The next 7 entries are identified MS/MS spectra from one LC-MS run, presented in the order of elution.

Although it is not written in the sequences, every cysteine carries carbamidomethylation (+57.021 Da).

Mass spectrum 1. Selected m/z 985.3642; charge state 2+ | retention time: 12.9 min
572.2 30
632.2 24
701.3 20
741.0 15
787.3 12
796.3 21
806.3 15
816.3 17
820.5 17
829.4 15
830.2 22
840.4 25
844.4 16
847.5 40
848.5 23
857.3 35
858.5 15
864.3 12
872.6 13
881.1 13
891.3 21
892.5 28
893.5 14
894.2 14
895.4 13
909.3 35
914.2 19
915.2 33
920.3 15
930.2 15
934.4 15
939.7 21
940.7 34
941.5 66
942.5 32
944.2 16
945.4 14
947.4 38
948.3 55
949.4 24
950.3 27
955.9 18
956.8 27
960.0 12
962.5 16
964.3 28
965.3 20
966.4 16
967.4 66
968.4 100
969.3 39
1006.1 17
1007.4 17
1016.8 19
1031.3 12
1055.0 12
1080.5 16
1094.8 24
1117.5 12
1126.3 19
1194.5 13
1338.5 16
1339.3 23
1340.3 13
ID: WKCDGEDDCGDGSDEPK
ID confidence: 0.90
Also possible: none
Fragment assignments:
572.2 30 b4-H2O
632.2 24 y6
701.3 20 ?
741.0 15 ?
787.3 12 ?
796.3 21 ?
806.3 15 ?
816.3 17 ?
820.5 17 ?
829.4 15 ?
830.2 22 ?
840.4 25 ?
844.4 16 ?
847.5 40 ?
848.5 23 ?
857.3 35 ?
858.5 15 ?
864.3 12 ?
872.6 13 ?
881.1 13 ?
891.3 21 b7
892.5 28 y16^2
893.5 14 ?
894.2 14 ?
895.4 13 ?
909.3 35 ?
914.2 19 ?
915.2 33 ?
920.3 15 ?
930.2 15 ?
934.4 15 ?
939.7 21 ?
940.7 34 ?
941.5 66 ?
942.5 32 ?
944.2 16 ?
945.4 14 ?
947.4 38 ?
948.3 55 ?
949.4 24 ?
950.3 27 ?
955.9 18 ?
956.8 27 ?
960.0 12 ?
962.5 16 ?
964.3 28 y9
965.3 20 y9 iso1
966.4 16 ?
967.4 66 ?
968.4 100 ?
969.3 39 ?
1006.1 17 ?
1007.4 17 ?
1016.8 19 ?
1031.3 12 ?
1055.0 12 ?
1080.5 16 ?
1094.8 24 ?
1117.5 12 ?
1126.3 19 ?
1194.5 13 y11
1338.5 16 b11
1339.3 23 ?
1340.3 13 ?

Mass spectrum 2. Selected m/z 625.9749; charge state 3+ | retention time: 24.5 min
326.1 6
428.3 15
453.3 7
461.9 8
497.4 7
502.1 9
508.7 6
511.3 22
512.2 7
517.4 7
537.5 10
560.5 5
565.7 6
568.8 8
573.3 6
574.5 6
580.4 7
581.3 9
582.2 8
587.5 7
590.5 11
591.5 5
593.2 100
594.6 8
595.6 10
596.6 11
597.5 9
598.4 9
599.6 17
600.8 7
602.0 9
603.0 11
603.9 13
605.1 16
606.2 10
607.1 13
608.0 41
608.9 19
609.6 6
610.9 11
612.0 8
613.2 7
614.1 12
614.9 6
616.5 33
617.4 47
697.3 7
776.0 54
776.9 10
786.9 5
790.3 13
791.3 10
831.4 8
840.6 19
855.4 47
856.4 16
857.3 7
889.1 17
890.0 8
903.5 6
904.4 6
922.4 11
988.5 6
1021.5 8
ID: VPEPCNPKVPEPCQPK
ID confidence: 0.90
Also possible: none
Fragment assignments:
326.1 6 b3
428.3 15 y7^2
453.3 7 ?
461.9 8 b8^2
497.4 7 ?
502.1 9 ?
508.7 6 ?
511.3 22 b9^2
512.2 7 ?
517.4 7 ?
537.5 10 ?
560.5 5 ?
565.7 6 ?
568.8 8 ?
573.3 6 ?
574.5 6 ?
580.4 7 ?
581.3 9 ?
582.2 8 ?
587.5 7 ?
590.5 11 y10^2
591.5 5 ?
593.2 100 y15^3
594.6 8 ?
595.6 10 ?
596.6 11 ?
597.5 9 ?
598.4 9 ?
599.6 17 ?
600.8 7 ?
602.0 9 ?
603.0 11 ?
603.9 13 ?
605.1 16 ?
606.2 10 ?
607.1 13 ?
608.0 41 ?
608.9 19 ?
609.6 6 ?
610.9 11 ?
612.0 8 ?
613.2 7 ?
614.1 12 ?
614.9 6 ?
616.5 33 ?
617.4 47 ?
697.3 7 b6
776.0 54 y13^2
776.9 10 ?
786.9 5 ?
790.3 13 ?
791.3 10 ?
831.4 8 ?
840.6 19 y14^2
855.4 47 y7
856.4 16 y7 iso1
857.3 7 ?
889.1 17 y15^2
890.0 8 ?
903.5 6 ?
904.4 6 b8-H2O
922.4 11 b8
988.5 6 ?
1021.5 8 b9

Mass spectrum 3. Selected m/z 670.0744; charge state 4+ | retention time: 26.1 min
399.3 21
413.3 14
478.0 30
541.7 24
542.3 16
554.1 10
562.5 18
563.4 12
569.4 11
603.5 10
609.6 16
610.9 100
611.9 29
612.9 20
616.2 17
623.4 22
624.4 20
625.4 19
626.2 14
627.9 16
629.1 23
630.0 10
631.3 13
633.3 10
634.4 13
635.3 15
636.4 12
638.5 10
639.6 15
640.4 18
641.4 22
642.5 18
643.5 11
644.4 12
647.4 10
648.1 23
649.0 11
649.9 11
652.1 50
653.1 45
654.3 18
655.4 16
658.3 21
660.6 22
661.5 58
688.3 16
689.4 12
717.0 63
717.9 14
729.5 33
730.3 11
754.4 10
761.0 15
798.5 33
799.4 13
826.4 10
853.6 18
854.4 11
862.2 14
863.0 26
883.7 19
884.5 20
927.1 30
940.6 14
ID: FRDVLGHEQYPDHMREHNQLR
ID confidence: 0.99
Also possible: none
Fragment assignments:
399.3 21 ?
413.3 14 b7^2
478.0 30 b8^2
541.7 24 ?
542.3 16 ?
554.1 10 ?
562.5 18 ?
563.4 12 ?
569.4 11 ?
603.5 10 ?
609.6 16 ?
610.9 100 y9^2
611.9 29 ?
612.9 20 ?
616.2 17 ?
623.4 22 b10^2
624.4 20 ?
625.4 19 ?
626.2 14 ?
627.9 16 ?
629.1 23 ?
630.0 10 ?
631.3 13 b5
633.3 10 ?
634.4 13 ?
635.3 15 ?
636.4 12 ?
638.5 10 ?
639.6 15 ?
640.4 18 ?
641.4 22 ?
642.5 18 ?
643.5 11 ?
644.4 12 ?
647.4 10 ?
648.1 23 ?
649.0 11 ?
649.9 11 ?
652.1 50 ?
653.1 45 ?
654.3 18 ?
655.4 16 ?
658.3 21 ?
660.6 22 ?
661.5 58 ?
688.3 16 b6
689.4 12 ?
717.0 63 y11^2
717.9 14 ?
729.5 33 b12^2
730.3 11 ?
754.4 10 ?
761.0 15 ?
798.5 33 y12^2
799.4 13 ?
826.4 10 ?
853.6 18 ?
854.4 11 ?
862.2 14 ?
863.0 26 ?
883.7 19 ?
884.5 20 ?
927.1 30 y14^2
940.6 14 ?

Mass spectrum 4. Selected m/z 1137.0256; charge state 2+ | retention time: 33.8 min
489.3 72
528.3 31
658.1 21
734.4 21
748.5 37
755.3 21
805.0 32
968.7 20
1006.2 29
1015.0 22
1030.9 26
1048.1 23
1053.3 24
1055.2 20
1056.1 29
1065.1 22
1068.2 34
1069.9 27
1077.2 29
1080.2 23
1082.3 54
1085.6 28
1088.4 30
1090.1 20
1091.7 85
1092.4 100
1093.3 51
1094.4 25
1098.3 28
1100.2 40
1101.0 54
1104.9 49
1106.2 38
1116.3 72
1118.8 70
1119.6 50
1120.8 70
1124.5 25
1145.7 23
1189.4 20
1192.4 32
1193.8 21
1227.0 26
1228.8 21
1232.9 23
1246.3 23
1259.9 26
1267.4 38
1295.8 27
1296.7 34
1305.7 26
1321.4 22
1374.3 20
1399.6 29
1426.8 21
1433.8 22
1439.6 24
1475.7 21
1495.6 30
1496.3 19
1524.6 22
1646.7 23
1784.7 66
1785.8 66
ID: LNMHMNVQNGKWESDPSGTK
ID confidence: 0.90
Also possible: none
Fragment assignments:
489.3 72 y5
528.3 31 ?
658.1 21 ?
734.4 21 ?
748.5 37 ?
755.3 21 ?
805.0 32 ?
968.7 20 ?
1006.2 29 y9
1015.0 22 ?
1030.9 26 ?
1048.1 23 ?
1053.3 24 ?
1055.2 20 ?
1056.1 29 ?
1065.1 22 ?
1068.2 34 ?
1069.9 27 ?
1077.2 29 ?
1080.2 23 ?
1082.3 54 b9
1085.6 28 ?
1088.4 30 ?
1090.1 20 ?
1091.7 85 ?
1092.4 100 ?
1093.3 51 ?
1094.4 25 ?
1098.3 28 ?
1100.2 40 ?
1101.0 54 ?
1104.9 49 ?
1106.2 38 ?
1116.3 72 ?
1118.8 70 ?
1119.6 50 ?
1120.8 70 ?
1124.5 25 ?
1145.7 23 ?
1189.4 20 ?
1192.4 32 ?
1193.8 21 ?
1227.0 26 ?
1228.8 21 ?
1232.9 23 ?
1246.3 23 ?
1259.9 26 ?
1267.4 38 b11
1295.8 27 ?
1296.7 34 ?
1305.7 26 y12
1321.4 22 ?
1374.3 20 ?
1399.6 29 ?
1426.8 21 ?
1433.8 22 y13
1439.6 24 ?
1475.7 21 ?
1495.6 30 ?
1496.3 19 ?
1524.6 22 ?
1646.7 23 y15
1784.7 66 b15
1785.8 66 b15 iso1

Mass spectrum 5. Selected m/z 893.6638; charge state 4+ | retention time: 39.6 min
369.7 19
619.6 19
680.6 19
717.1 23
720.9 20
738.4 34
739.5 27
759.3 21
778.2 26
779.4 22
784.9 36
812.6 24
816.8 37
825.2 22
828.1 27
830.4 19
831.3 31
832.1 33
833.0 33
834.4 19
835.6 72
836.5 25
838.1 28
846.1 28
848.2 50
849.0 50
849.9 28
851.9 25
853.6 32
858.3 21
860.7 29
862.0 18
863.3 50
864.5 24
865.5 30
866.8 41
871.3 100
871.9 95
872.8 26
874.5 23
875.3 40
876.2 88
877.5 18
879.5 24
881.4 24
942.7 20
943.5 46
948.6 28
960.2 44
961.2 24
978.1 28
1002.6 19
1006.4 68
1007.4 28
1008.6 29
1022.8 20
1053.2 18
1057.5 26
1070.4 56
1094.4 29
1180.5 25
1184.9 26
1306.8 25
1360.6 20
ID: TNSNNNNSNPCSEQDILTQGVTSTAADPGPSKPR
ID confidence: 0.90
Also possible: none
Fragment assignments:
369.7 19 y7^2
619.6 19 ?
680.6 19 ?
717.1 23 ?
720.9 20 y15^2
738.4 34 y7
739.5 27 ?
759.3 21 b7
778.2 26 ?
779.4 22 ?
784.9 36 y16^2
812.6 24 ?
816.8 37 ?
825.2 22 ?
828.1 27 ?
830.4 19 ?
831.3 31 ?
832.1 33 ?
833.0 33 ?
834.4 19 ?
835.6 72 y17^2
836.5 25 ?
838.1 28 ?
846.1 28 b8
848.2 50 ?
849.0 50 ?
849.9 28 ?
851.9 25 ?
853.6 32 y8
858.3 21 ?
860.7 29 ?
862.0 18 ?
863.3 50 ?
864.5 24 ?
865.5 30 ?
866.8 41 ?
871.3 100 ?
871.9 95 ?
872.8 26 ?
874.5 23 ?
875.3 40 ?
876.2 88 ?
877.5 18 ?
879.5 24 ?
881.4 24 ?
942.7 20 ?
943.5 46 ?
948.6 28 y19^2
960.2 44 b9
961.2 24 b9 iso1
978.1 28 ?
1002.6 19 b18^2
1006.4 68 y20^2
1007.4 28 ?
1008.6 29 ?
1022.8 20 ?
1053.2 18 ?
1057.5 26 b10 or b19-H2O^2
1070.4 56 y21^2
1094.4 29 ?
1180.5 25 ?
1184.9 26 ?
1306.8 25 y25^2
1360.6 20 ?

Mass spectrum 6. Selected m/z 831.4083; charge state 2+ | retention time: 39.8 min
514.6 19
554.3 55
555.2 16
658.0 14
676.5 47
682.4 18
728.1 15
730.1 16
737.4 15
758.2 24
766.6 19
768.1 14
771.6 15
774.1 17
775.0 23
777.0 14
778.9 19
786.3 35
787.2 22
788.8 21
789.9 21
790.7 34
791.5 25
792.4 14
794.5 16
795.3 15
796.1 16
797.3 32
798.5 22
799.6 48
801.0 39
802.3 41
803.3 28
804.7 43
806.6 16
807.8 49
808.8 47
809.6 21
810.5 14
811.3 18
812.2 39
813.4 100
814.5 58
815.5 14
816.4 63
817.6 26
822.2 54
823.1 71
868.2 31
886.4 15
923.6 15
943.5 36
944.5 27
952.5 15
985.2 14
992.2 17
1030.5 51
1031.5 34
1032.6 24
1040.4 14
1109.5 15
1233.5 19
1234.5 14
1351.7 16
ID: FYSSFSGGFKGPQPR
ID confidence: 0.99
Also possible: none
Fragment assignments:
514.6 19 ?
554.3 55 y5
555.2 16 y5 iso1
658.0 14 ?
676.5 47 y13^2
682.4 18 y6
728.1 15 ?
730.1 16 ?
737.4 15 ?
758.2 24 b7-H2O or y14^2
766.6 19 ?
768.1 14 ?
771.6 15 ?
774.1 17 ?
775.0 23 ?
777.0 14 ?
778.9 19 ?
786.3 35 ?
787.2 22 ?
788.8 21 ?
789.9 21 ?
790.7 34 ?
791.5 25 ?
792.4 14 ?
794.5 16 ?
795.3 15 ?
796.1 16 ?
797.3 32 ?
798.5 22 ?
799.6 48 ?
801.0 39 ?
802.3 41 ?
803.3 28 ?
804.7 43 ?
806.6 16 ?
807.8 49 ?
808.8 47 ?
809.6 21 ?
810.5 14 ?
811.3 18 ?
812.2 39 ?
813.4 100 ?
814.5 58 ?
815.5 14 ?
816.4 63 ?
817.6 26 ?
822.2 54 prec-H2O^2
823.1 71 ?
868.2 31 ?
886.4 15 y8
923.6 15 ?
943.5 36 y9
944.5 27 y9 iso1
952.5 15 ?
985.2 14 ?
992.2 17 ?
1030.5 51 y10
1031.5 34 y10 iso1
1032.6 24 ?
1040.4 14 ?
1109.5 15 ?
1233.5 19 ?
1234.5 14 ?
1351.7 16 y13

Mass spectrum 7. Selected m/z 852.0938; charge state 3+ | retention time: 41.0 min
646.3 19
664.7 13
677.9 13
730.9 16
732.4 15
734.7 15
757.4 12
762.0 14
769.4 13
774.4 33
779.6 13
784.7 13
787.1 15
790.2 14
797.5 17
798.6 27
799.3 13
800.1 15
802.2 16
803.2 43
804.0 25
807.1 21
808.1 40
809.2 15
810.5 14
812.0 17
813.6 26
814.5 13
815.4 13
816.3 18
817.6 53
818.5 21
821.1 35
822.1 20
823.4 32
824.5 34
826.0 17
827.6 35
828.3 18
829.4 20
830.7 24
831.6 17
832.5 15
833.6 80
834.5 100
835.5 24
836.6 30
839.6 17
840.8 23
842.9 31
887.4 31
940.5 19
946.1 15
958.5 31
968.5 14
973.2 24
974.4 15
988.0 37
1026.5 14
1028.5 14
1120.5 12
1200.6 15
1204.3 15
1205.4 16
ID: IMQDHKEGSSLQNQALQTLQER
ID confidence: 0.90
Also possible: none
Fragment assignments:
646.3 19 y5
664.7 13 ?
677.9 13 b12^2
730.9 16 ?
732.4 15 ?
734.7 15 b13^2
757.4 12 ?
762.0 14 ?
769.4 13 ?
774.4 33 y6
779.6 13 ?
784.7 13 ?
787.1 15 ?
790.2 14 ?
797.5 17 ?
798.6 27 ?
799.3 13 ?
800.1 15 ?
802.2 16 ?
803.2 43 ?
804.0 25 ?
807.1 21 ?
808.1 40 ?
809.2 15 ?
810.5 14 ?
812.0 17 ?
813.6 26 ?
814.5 13 ?
815.4 13 ?
816.3 18 ?
817.6 53 ?
818.5 21 ?
821.1 35 ?
822.1 20 ?
823.4 32 ?
824.5 34 ?
826.0 17 ?
827.6 35 ?
828.3 18 ?
829.4 20 ?
830.7 24 ?
831.6 17 ?
832.5 15 ?
833.6 80 ?
834.5 100 b15^2
835.5 24 ?
836.6 30 ?
839.6 17 ?
840.8 23 ?
842.9 31 ?
887.4 31 y7
940.5 19 y8-H2O
946.1 15 ?
958.5 31 y8
968.5 14 ?
973.2 24 ?
974.4 15 ?
988.0 37 ?
1026.5 14 b9
1028.5 14 ?
1120.5 12 ?
1200.6 15 y10
1204.3 15 ?
1205.4 16 ?

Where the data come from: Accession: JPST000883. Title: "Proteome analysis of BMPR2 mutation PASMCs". Species: Mus musculus. Sample details: material: pulmonary artery smooth muscle cells; genotype: BMPR2 mutant, PERK conditional knockout; treatment: hypoxia. Protein digestion was performed with trypsin. Instrument for these spectra: Orbitrap Fusion ETD. Fragments were measured at unit resolution, so match them within 0.5 m/z.